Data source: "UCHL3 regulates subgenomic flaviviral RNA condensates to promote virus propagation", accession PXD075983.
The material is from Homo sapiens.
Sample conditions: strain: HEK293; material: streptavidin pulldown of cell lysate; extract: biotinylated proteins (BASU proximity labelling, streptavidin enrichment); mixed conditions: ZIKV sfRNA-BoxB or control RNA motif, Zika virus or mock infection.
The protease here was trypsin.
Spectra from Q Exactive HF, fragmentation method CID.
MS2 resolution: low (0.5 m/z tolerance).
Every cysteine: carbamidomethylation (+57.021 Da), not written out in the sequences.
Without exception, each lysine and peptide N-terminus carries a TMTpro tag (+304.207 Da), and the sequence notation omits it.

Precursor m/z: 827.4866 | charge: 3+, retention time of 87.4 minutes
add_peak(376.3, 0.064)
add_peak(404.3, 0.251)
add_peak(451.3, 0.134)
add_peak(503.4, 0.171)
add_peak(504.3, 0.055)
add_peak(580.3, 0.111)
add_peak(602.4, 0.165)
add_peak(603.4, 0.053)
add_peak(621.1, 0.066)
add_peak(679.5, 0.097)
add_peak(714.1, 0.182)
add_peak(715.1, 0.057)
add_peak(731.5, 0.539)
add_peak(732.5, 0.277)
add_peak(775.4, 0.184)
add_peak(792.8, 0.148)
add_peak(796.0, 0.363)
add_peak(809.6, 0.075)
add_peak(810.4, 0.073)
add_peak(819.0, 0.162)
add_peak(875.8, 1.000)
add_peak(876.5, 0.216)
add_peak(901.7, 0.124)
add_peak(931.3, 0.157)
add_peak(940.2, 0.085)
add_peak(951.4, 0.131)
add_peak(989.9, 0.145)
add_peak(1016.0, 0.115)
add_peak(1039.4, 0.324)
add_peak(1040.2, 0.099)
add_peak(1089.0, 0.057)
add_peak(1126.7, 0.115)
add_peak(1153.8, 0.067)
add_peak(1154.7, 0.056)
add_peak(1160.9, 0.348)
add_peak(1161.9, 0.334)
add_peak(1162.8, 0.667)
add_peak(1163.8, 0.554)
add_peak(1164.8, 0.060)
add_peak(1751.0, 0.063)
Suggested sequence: VVVEPPEGEEKVEK
Posterior probability: 99%
Mods: only the fixed ones
Protein: Chromodomain-helicase-DNA-binding protein 4 (CHD4, Q14839)
Location: 1607-1620
Organism: Homo sapiens
Precursor neutral mass: 2479.438 Da
Order not shown by the fragments: P5-E7, G8-K11
Annotated peaks:
add_peak(376.3, 0.064) [a1+]
add_peak(404.3, 0.251) [b1+]
add_peak(451.3, 0.134) [y1+]
add_peak(503.4, 0.171) [b2+]
add_peak(504.3, 0.055) [b2+ iso1]
add_peak(580.3, 0.111) [y2+]
add_peak(602.4, 0.165) [b3+]
add_peak(603.4, 0.053) [b3+ iso1]
add_peak(621.1, 0.066) [?]
add_peak(679.5, 0.097) [y3+]
add_peak(714.1, 0.182) [y7++]
add_peak(715.1, 0.057) [?]
add_peak(731.5, 0.539) [b4+]
add_peak(732.5, 0.277) [b4+ iso1]
add_peak(775.4, 0.184) [?]
add_peak(792.8, 0.148) [?]
add_peak(796.0, 0.363) [?]
add_peak(809.6, 0.075) [?]
add_peak(810.4, 0.073) [?]
add_peak(819.0, 0.162) [?]
add_peak(875.8, 1.000) [y10++]
add_peak(876.5, 0.216) [?]
add_peak(901.7, 0.124) [b11++]
add_peak(931.3, 0.157) [y11-H2O++]
add_peak(940.2, 0.085) [y11++]
add_peak(951.4, 0.131) [b12++]
add_peak(989.9, 0.145) [y12++]
add_peak(1016.0, 0.115) [b13++]
add_peak(1039.4, 0.324) [y13++]
add_peak(1040.2, 0.099) [?]
add_peak(1089.0, 0.057) [?]
add_peak(1126.7, 0.115) [?]
add_peak(1153.8, 0.067) [?]
add_peak(1154.7, 0.056) [?]
add_peak(1160.9, 0.348) [?]
add_peak(1161.9, 0.334) [?]
add_peak(1162.8, 0.667) [?]
add_peak(1163.8, 0.554) [?]
add_peak(1164.8, 0.060) [?]
add_peak(1751.0, 0.063) [?]